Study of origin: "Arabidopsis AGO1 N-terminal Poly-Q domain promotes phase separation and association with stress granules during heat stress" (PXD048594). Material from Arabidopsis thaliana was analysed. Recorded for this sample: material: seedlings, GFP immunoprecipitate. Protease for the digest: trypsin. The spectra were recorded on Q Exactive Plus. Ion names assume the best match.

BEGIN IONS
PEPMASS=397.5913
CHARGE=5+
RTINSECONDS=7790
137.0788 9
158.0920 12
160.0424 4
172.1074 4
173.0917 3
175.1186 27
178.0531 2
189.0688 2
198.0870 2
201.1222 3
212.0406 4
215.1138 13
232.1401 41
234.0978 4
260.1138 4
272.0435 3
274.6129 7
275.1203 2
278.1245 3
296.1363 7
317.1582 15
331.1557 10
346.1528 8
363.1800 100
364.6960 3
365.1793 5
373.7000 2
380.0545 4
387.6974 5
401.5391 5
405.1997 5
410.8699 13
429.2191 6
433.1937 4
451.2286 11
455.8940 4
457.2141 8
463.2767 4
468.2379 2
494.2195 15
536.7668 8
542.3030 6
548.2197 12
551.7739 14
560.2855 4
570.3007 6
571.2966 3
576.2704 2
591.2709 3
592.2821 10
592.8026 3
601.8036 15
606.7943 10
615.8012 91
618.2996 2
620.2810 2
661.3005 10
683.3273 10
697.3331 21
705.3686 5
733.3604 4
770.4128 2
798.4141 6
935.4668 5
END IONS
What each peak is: 175.12 [y1]; 232.14 [y2]; 363.18 [y3]; 494.22 [y4]; 591.27 [y5]; 296.14 [b3]; 433.19 [b4]; 548.22 [b5]; 274.61 [b5(2+)]; 661.30 [b6]; 331.16 [b6(2+)]; 387.70 [b7(2+)]; 551.77 [b10(2+)]; 615.80 [b11(2+)]; 410.87 [b11(3+)]; 697.33 [b12(2+)]; 158.09 [y1-17]; 215.11 [y2-17]; 346.15 [y3-17]; 278.12 [b3-18]; 606.79 [b11-18(2+)]; 405.20 [a4]; 189.07 [internal MG]; 457.21 [internal GRDQ]
Peptide call: GTHHDIIGRDQYPMMGR
Confidence: 99%
Elemental formula: C83H130N28O25S2; Error: -0.1 ppm; Intensity explained: 69%; Bond coverage: 12 of 16; Precursor neutral mass: 1982.920 Da; Stretches of unproven order: G1-H3, G8-D10